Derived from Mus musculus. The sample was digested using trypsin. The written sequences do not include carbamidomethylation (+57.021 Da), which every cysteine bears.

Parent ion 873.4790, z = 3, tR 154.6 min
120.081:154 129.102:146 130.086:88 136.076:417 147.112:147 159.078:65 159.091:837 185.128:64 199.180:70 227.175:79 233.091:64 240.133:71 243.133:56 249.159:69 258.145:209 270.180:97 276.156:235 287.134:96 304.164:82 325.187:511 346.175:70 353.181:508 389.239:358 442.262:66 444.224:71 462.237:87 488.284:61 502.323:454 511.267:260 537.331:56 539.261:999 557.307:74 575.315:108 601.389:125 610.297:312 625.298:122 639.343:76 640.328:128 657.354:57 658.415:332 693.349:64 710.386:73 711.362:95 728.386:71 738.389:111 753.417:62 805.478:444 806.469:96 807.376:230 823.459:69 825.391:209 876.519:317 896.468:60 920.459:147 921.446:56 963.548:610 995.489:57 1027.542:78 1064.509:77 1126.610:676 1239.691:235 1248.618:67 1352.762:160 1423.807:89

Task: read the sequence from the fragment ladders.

The 3+ precursor ion, m/z 873.4790, has neutral mass 2617.415 Da.

Take water plus a proton (19.018) as the start and read the y series from the C-terminus:
y1 147.112: +128.094 = K
y2 276.156: +129.044 = E
y3 389.239: +113.083 = L/I
y4 502.323: +113.084 = L/I
y5 601.389: +99.066 = V
y6 658.415: +57.026 = G
y7 805.478: +147.063 = F
y8 876.519: +71.041 = A
y9 963.548: +87.029 = S
y10 1126.610: +163.062 = Y
y11 1239.691: +113.081 = L/I
y12 1352.762: +113.071 = L/I
y13 1423.807: +71.045 = A
From: last y ion; to: whole peptide (MH+); difference: 1194.62 = an unresolved gap

The b ladder begins at 1.007 (a proton) and is read from the N-terminus:
b? 353.181: +352.174 = an unresolved gap
b? 539.261: +186.080 = W
b? 610.297: +71.036 = A
b? 825.391: +215.094 = a gap that fits N + T, or Q + S (order open)
b? 995.489: +170.098 = a gap that fits A + V, or G + L/I (order open)

Between the cleavages of b 995.489 and y 1423.807, by the precursor mass: 200.13 = a gap that fits L/I + S, or T + V (order open)

These steps get as far as (352.174 Da)WA(215.094 Da)(170.098 Da)(200.13 Da)ALLYSAFGVLLEK, leaving the gaps open. Mass does not tell L from I, so L stands for either.

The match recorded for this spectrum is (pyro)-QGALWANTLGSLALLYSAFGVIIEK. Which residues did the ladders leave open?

- (pyro)-QGAL: calculated 352.175, observed 352.174
- NT: calculated 215.091, observed 215.094
- LG: calculated 170.106, observed 170.098
- SL: calculated 200.116, observed 200.13
Whole peptide: calculated 2617.416 Da, measured 2617.415.

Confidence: 0.99
Peak labels:
147.112,y1
276.156,y2
389.239,y3
502.323,y4
601.389,y5
658.415,y6
805.478,y7
876.519,y8
963.548,y9
1126.610,y10
1239.691,y11
1352.762,y12
1423.807,y13
353.181,b4
539.261,b5
610.297,b6
825.391,b8
995.489,b10
129.102,y1-H2O
130.086,y1-NH3
258.145,y2-H2O
807.376,b8-H2O
920.459,b9-H2O
921.446,b9-NH3
1064.509,b11-H2O
1248.618,b13-H2O
325.187,a4
511.267,a5
159.078,internal SA
185.128,internal AL
199.180,internal LL-CO
227.175,internal LL
243.133,internal IE
270.180,internal GVI
287.134,internal ANT
304.164,internal FGV
120.081,imm(F)
136.076,imm(Y)
159.091,imm(W)